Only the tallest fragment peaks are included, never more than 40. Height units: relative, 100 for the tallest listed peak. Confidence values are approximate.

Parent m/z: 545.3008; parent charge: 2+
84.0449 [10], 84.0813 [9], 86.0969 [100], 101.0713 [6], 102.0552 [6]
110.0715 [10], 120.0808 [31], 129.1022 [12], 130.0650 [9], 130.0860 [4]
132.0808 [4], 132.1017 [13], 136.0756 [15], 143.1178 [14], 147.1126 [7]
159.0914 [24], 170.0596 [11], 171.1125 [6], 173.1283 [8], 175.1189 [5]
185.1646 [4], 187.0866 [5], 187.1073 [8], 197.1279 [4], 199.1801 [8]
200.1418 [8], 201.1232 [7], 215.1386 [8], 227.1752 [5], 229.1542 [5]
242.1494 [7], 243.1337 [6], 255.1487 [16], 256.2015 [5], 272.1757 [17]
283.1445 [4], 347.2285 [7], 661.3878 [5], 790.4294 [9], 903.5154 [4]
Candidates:
  WLESGAVSLK, 99%
Monoisotopic mass: 1088.5866 Da
Mass error: +0.4 ppm
Explained intensity: 48%
From protein: Inactive tyrosine-protein kinase 7a (ptk7a, Q502I0)
Position in protein: 127-136
Protein's organism: Danio rerio
Order not shown by the fragments: S4-V7, S8-L9
Peak labels: 84.0449: E-H2O immonium; 84.0813: K-NH3 immonium; 86.0969: L/I immonium; 102.0552: E immonium; 129.1022: y1-H2O; 130.0860: y1-NH3; 147.1126: y1; 159.0914: W immonium; 272.1757: a2; 347.2285: y3; 661.3878: y7; 790.4294: y8; 903.5154: y9

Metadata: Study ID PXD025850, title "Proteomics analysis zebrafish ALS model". The sample material stems from Danio rerio. Recorded for this sample: material: whole larvae; time: 6 days post fertilization. The digesting enzyme was trypsin. The instrument used was Q Exactive.